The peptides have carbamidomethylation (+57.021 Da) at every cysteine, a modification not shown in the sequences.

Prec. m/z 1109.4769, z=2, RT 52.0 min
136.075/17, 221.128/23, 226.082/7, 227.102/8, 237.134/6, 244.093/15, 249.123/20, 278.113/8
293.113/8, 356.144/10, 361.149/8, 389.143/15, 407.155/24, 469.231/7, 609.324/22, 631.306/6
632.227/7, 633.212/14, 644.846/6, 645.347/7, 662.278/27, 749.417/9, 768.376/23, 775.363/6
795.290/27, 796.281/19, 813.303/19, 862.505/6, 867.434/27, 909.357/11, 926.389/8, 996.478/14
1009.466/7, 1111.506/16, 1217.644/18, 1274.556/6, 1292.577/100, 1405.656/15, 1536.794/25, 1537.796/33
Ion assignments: 662.278: y5+, 775.363: y6+ +I, 1009.466: y8+ +SF, 1292.577: y11+ +PAD, 1405.656: y12+ +I, 244.093: b2+ +EN, 407.155: b3+ +Y, 813.303: b6+ +ENY, 926.389: b7+ +I, 1274.556: y11-H2O+, 226.082: b2-H2O+, 389.143: b3-H2O+, 632.227: b5-H2O+, 633.212: b5-NH3+, 795.290: b6-H2O+, 796.281: b6-NH3+, 909.357: b7-NH3+, 237.134: internal HV, 278.113: internal NY, 293.113: internal YE, 631.306: internal PADSFI, 136.075: Imm-Y
Potential peptides:
1. ENYENYIPADSFIHVEDY (90%)
Modifications: none | Calculated mass: 2216.9538 Da | Precursor mass error: -6.6 ppm | Matched intensity: 57% | Organism: Homo sapiens | Neutral mass: 2216.939 Da | Order taken from the database: E1-N2, E4-Y6, P8-D10, S11-F12, H14-Y18

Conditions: The sample originates from Homo sapiens. Fragmented using HCD.